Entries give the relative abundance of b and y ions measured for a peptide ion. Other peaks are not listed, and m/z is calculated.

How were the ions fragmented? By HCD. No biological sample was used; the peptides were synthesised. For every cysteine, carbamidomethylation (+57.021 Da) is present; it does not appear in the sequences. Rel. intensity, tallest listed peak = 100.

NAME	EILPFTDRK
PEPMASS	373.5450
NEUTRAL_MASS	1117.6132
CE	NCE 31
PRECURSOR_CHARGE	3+
"Ion m/z","int","ion"
"147.113","9","y1"
"152.111","3","y2^2"
"243.134","4","b2"
"303.214","23","y2"
"333.682","9","y5^2"
"382.208","83","y6^2"
"418.241","10","y3"
"438.751","4","y7^2"
"519.289","84","y4"
"666.357","100","y5"
"763.410","17","y6"

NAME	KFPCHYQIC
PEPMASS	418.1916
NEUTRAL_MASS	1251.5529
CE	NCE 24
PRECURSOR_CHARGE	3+
"Ion m/z","int","ion"
"179.048","97","y1"
"276.171","8","b2"
"292.133","7","y2"
"335.660","2","b5^2"
"417.192","6","b6^2"
"481.221","100","b7^2"
"537.763","34","b8^2"
"670.313","5","b5"
"833.376","7","b6"
"961.435","10","b7"

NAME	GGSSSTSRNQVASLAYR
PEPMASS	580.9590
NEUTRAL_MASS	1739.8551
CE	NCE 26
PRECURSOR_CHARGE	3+
"Ion m/z","int","ion"
"115.050","4","b2"
"175.119","5","y1"
"202.082","10","b3"
"261.655","1","y4^2"
"289.114","4","b4"
"305.171","2","y5^2"
"338.182","6","y2"
"340.690","2","y6^2"
"376.146","3","b5"
"390.224","1","y7^2"
"409.219","18","y3"
"417.689","1","b9^2"
"481.718","17","b10^2"
"522.303","12","y4"
"531.252","10","b11^2"
"566.771","6","b12^2"
"589.325","9","y10^2"
"609.336","54","y5"
"610.287","1","b13^2"
"632.841","36","y11^2"
"680.373","100","y6"
"683.365","55","y12^2"
"720.327","1","b8"
"726.881","73","y13^2"
"770.397","40","y14^2"
"779.441","17","y7"
"813.913","11","y15^2"
"834.370","4","b9"
"907.500","1","y8"
"962.429","9","b10"
"1061.497","2","b11"

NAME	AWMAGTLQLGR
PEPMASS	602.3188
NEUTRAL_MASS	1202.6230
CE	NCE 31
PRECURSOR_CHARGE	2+
"Ion m/z","int","ion"
"175.119","7","y1"
"232.140","6","y2"
"258.124","100","b2"
"293.687","1","y5^2"
"345.224","6","y3"
"372.722","1","y7^2"
"389.164","16","b3"
"460.201","3","b4"
"473.283","9","y4"
"473.761","1","y9^2"
"517.223","1","b5"
"566.800","1","y10^2"
"586.367","12","y5"
"618.270","1","b6"
"687.415","11","y6"
"744.436","63","y7"
"815.473","82","y8"
"946.514","89","y9"

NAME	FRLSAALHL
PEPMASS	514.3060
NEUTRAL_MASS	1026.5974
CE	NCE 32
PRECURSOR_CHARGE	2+
"Ion m/z","int","ion"
"132.102","3","y1"
"269.161","37","y2"
"304.177","2","b2"
"382.245","2","y3"
"448.759","16","b8^2"
"575.330","3","b5"
"611.351","2","y6"
"646.367","28","b6"
"724.435","2","y7"
"759.451","100","b7"
"896.510","2","b8"

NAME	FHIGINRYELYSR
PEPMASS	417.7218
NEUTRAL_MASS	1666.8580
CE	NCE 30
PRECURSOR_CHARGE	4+
"Ion m/z","int","ion"
"175.119","45","y1"
"213.111","8","y3^2"
"262.151","81","y2"
"269.653","7","y4^2"
"285.135","100","b2"
"398.219","35","b3"
"419.738","19","b7^2"
"425.214","97","y3"
"455.240","23","b4"
"493.756","3","y7^2"
"501.269","10","b8^2"
"538.298","16","y4"
"550.778","41","y8^2"
"565.791","39","b9^2"
"607.320","3","y9^2"
"622.333","7","b10^2"
"635.831","3","y10^2"
"667.341","3","y5"
"1130.574","3","b9"

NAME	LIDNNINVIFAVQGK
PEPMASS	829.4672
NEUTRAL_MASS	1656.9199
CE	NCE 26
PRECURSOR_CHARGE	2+
"Ion m/z","int","ion"
"147.113","2","y1"
"204.134","19","y2"
"227.175","22","b2"
"332.193","36","y3"
"342.202","9","b3"
"431.261","24","y4"
"431.263","24","y8^2"
"456.245","6","b4"
"502.298","31","y5"
"570.288","24","b5"
"649.367","55","y6"
"658.870","1","y12^2"
"683.372","16","b6"
"716.383","2","y13^2"
"762.451","60","y7"
"772.925","2","y14^2"
"797.415","3","b7"
"861.519","23","y8"
"896.484","13","b8"
"975.562","100","y9"
"1009.568","5","b9"
"1088.646","29","y10"
"1156.636","2","b10"
"1202.689","14","y11"
"1227.673","2","b11"
"1316.732","12","y12"
"1326.742","2","b12"
"1431.759","42","y13"
"1544.843","1","y14"

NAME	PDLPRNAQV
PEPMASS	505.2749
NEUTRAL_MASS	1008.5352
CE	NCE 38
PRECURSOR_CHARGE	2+
"Ion m/z","int","ion"
"118.086","10","y1"
"213.087","100","b2"
"326.171","8","b3"
"347.188","4","b6^2"
"382.706","4","b7^2"
"587.326","4","y5"
"684.379","78","y6"
"693.368","6","b6"
"764.405","12","b7"
"797.463","38","y7"
"892.464","4","b8"
"912.490","39","y8"

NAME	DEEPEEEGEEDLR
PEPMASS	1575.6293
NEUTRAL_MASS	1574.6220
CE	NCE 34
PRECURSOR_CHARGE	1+
"Ion m/z","int","ion"
"175.119","19","y1"
"245.077","2","b2"
"288.203","100","y2"
"374.119","1","b3"
"403.230","8","y3"
"471.172","1","b4"
"532.273","8","y4"
"600.215","1","b5"
"718.337","19","y6"
"729.257","2","b6"
"847.379","10","y7"
"858.300","2","b7"
"915.321","4","b8"
"976.422","9","y8"
"1044.364","1","b9"
"1202.517","20","y10"
"1331.560","4","y11"
"1460.602","12","y12"

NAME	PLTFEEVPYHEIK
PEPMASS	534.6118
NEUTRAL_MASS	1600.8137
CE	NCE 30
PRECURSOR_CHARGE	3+
"Ion m/z","int","ion"
"147.113","23","y1"
"211.144","22","b2"
"260.197","15","y2"
"312.192","6","b3"
"389.239","4","y3"
"393.711","54","y6^2"
"443.245","8","y7^2"
"459.260","5","b4"
"526.298","16","y4"
"572.288","4","y9^2"
"588.303","20","b5"
"689.362","16","y5"
"696.346","13","y11^2"
"717.345","44","b6"
"752.888","6","y12^2"
"786.414","100","y6"
"885.483","9","y7"
"1014.525","7","y8"
"1143.568","5","y9"

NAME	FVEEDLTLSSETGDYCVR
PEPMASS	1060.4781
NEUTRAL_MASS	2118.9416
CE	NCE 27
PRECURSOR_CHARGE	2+
"Ion m/z","int","ion"
"175.119","9","y1"
"247.144","16","b2"
"274.187","4","y2"
"376.187","12","b3"
"434.218","12","y3"
"505.229","7","b4"
"597.281","21","y4"
"620.256","18","b5"
"712.308","4","y5"
"733.340","11","b6"
"769.330","19","y6"
"834.388","13","b7"
"870.377","25","y7"
"937.410","3","y16^2"
"947.472","8","b8"
"999.420","23","y8"
"1034.504","3","b9"
"1086.452","46","y9"
"1173.484","100","y10"
"1286.568","49","y11"
"1387.616","46","y12"
"1500.700","9","y13"
"1615.727","10","y14"
"1744.769","5","y15"
"1873.812","4","y16"

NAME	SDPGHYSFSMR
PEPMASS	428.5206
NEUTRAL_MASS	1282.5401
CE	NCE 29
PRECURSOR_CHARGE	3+
"Ion m/z","int","ion"
"175.119","42","y1"
"197.099","5","y3^2"
"203.066","46","b2"
"306.159","9","y2"
"393.191","31","y3"
"464.211","64","y7^2"
"492.721","34","y8^2"
"540.260","34","y4"
"541.248","73","y9^2"
"627.292","79","y5"
"790.355","100","y6"
"927.414","10","y7"
"984.436","17","y8"

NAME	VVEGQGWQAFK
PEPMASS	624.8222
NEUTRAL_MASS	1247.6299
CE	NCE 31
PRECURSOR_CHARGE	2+
"Ion m/z","int","ion"
"147.113","14","y1"
"199.144","63","b2"
"294.181","14","y2"
"328.187","6","b3"
"365.218","20","y3"
"385.208","2","b4"
"432.722","1","y7^2"
"461.233","1","y8^2"
"493.277","19","y4"
"525.754","1","y9^2"
"570.288","1","b6"
"575.288","2","y10^2"
"679.356","10","y5"
"736.378","39","y6"
"864.436","8","y7"
"921.458","61","y8"
"955.463","1","b9"
"1050.500","100","y9"
"1149.569","9","y10"